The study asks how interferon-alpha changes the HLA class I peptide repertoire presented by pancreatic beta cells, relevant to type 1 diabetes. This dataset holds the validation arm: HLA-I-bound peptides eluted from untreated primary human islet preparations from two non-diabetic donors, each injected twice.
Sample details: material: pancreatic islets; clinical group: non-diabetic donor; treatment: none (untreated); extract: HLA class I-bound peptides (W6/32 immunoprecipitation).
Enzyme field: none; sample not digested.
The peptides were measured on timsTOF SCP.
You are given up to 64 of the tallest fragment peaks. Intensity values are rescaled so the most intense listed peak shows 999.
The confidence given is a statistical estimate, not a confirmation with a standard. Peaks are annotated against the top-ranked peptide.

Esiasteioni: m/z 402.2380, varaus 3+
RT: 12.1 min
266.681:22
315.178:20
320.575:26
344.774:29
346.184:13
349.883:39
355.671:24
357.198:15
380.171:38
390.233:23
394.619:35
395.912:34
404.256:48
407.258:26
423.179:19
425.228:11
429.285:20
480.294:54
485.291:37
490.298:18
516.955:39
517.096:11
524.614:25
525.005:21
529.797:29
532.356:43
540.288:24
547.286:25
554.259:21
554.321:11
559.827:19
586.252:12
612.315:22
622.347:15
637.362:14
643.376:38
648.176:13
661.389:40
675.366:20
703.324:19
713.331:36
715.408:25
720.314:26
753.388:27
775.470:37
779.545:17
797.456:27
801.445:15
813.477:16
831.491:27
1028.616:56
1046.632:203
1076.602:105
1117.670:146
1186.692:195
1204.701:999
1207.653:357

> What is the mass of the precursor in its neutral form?
M = (m/z − 1.00728) × 3 = 1203.692 Da.

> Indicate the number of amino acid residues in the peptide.
11 residues long.

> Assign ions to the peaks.
404.256 y3
532.356 y4
266.681 y4++
661.389 y5
831.491 y7
480.294 y8++
1046.632 y9
1117.670 y10
801.445 b8
529.797 b10++
643.376 y5-H2O
813.477 y7-H2O
407.258 y7-H2O++
1028.616 y9-H2O
1204.701 p

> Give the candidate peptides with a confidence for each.
SASKGLEKKEK (confidence 0.99)

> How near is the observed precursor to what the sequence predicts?
Calculated m/z: 402.2347; error: +8.2 ppm.

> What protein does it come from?
Signal peptide peptidase (HM13, Q8TCT9), residues 367 to 377.

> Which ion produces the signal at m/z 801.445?
The m/z 801.445 peak is b8, meaning the first 8 residues (SASKGLEK), charge 1+.